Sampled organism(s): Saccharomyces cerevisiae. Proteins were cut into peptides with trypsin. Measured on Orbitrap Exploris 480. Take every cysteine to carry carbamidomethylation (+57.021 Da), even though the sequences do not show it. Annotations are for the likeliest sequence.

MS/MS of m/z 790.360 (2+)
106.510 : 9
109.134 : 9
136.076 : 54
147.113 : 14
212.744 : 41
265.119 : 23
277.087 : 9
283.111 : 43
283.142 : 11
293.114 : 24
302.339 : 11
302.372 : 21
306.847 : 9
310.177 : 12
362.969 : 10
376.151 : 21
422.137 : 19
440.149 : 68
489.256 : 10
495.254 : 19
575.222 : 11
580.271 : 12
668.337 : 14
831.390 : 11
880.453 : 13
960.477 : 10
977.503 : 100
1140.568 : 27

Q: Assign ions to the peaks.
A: 136.08 immonium Y, 147.11 y1, 265.12 a2, 277.09 int EM[Oxidation], 283.14 int PAN, 293.11 b2, 310.18 y2, 376.15 b3-CH4SO, 422.14 b3-H2O, 440.15 b3, 489.26 y9²⁺, 495.25 y4, 880.45 y8, 960.48 y9-NH3, 977.50 y9, 1140.57 y10

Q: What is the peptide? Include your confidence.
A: YEM[Oxidation]YPANSLNAYK (99%)

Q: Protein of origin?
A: Dolichyl-phosphate-mannose--protein mannosyltransferase 1 (PMT1, P33775), residues 206 to 218.